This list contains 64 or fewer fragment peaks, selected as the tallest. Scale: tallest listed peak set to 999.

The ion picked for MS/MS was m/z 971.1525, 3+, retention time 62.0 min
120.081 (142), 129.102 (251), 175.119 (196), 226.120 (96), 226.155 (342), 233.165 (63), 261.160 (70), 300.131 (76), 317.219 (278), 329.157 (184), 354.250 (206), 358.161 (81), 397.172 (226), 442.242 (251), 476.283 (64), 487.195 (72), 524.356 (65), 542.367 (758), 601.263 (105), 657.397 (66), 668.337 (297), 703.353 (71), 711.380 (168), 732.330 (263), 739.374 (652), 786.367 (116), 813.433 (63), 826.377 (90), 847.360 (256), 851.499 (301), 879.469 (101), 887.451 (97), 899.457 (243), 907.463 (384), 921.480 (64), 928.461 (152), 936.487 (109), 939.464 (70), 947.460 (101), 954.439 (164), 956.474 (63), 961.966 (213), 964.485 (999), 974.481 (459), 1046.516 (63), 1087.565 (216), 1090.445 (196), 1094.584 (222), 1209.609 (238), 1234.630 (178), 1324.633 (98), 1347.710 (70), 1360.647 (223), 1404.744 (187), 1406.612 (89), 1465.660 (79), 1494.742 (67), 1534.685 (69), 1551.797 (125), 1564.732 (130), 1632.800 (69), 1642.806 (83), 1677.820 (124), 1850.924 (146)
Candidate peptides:
- (+43.01)-ERIPEAPAGPPSDFGLFLSDDDPKKGI (99%)
Modified residues: carbamylation on the N-terminus
Chemical formula: C130H199N33O43
Mass error: -1.5 ppm
Intensity explained: 65%
Protein match: Talin-1 (TLN1, Q9Y490)
Residues the ladder does not order: E1-R2, P4-E5, P7-A8, P11-D13, P23-K24, K25-I27
Assigned peaks: 964.485 b9, 542.367 y5, 739.374 b6, 974.481 y9, 907.463 b8, 226.155 internal-PK, 668.337 b5, 317.219 y3, 442.242 b3, 397.172 internal-PPSD, 1360.647 b13, 1087.565 y10, 354.250 internal-PKK, 1404.744 y13, 329.157 b2, 1234.630 y11, 711.380 a6, 1850.924 y17, 120.081 immonium F, 1564.732 b15, 1551.797 y14, 1677.820 b16, 936.487 a9, 601.263 internal-PPSDFG, 947.460 b9-NH3, 879.469 a8, 887.451 y8, 226.120 internal-PAG, 261.160 internal-LF, 1347.710 y12, 657.397 y6, 233.165 internal-LF-CO, 956.474 y9-H2O

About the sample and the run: The material is from Homo sapiens. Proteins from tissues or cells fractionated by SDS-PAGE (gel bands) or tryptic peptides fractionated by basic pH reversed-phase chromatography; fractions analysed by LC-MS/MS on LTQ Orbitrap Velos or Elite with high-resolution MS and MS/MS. Sample conditions: clinical group: histologically normal; time: adult; material: natural killer cells; extract: basic reversed-phase peptide fractionation; method: basic reversed-phase fractionation, LTQ Orbitrap Elite; fraction: 08. Fragmentation was done with HCD.